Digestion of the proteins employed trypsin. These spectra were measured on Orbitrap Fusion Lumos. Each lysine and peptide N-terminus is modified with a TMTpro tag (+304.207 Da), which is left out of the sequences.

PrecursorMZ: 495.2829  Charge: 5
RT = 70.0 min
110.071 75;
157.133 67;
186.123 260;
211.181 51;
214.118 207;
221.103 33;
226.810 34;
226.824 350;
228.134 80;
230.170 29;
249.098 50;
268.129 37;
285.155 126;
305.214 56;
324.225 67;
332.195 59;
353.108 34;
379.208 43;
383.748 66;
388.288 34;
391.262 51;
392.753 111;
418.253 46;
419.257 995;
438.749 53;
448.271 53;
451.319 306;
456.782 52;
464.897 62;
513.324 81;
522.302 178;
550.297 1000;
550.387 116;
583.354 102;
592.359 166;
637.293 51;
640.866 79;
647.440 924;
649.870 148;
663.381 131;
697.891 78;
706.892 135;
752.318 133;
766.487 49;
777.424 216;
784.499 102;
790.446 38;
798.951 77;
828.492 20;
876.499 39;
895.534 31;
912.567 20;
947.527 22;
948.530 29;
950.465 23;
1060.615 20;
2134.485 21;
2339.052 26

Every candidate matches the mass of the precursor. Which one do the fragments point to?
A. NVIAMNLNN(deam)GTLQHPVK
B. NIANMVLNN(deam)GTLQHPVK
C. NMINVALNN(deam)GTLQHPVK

C; NMINVALNN(deam)GTLQHPVK. Matching the b and y ions to the spectrum gives 15 for A, 15 for B and 19 for C.

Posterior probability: 98%
Assigned peaks: H immonium = 110.071, internal NV-CO = 186.123, internal NV = 214.118, internal IN = 228.134, internal NVA = 285.155, intact tag = 305.214, y3^2 = 324.225, internal LQH = 379.208, a1 = 391.262, y4^2 = 392.753, b1 = 419.257, y5-NH3^2 = 448.271, y1 = 451.319, y5^2 = 456.782, y6^2 = 513.324, a2 = 522.302, b2 = 550.297, y2 = 550.387, y8-H2O^2 = 583.354, y8^2 = 592.359, y9-H2O^2 = 640.866, y3 = 647.440, y9^2 = 649.870, b3 = 663.381, y10-H2O^2 = 697.891, y10^2 = 706.892, y4-H2O = 766.487, b4 = 777.424, y4 = 784.499, y12-NH3^2 = 790.446, y12^2 = 798.951, b5 = 876.499, y5-NH3 = 895.534, b6 = 947.527, b7 = 1060.615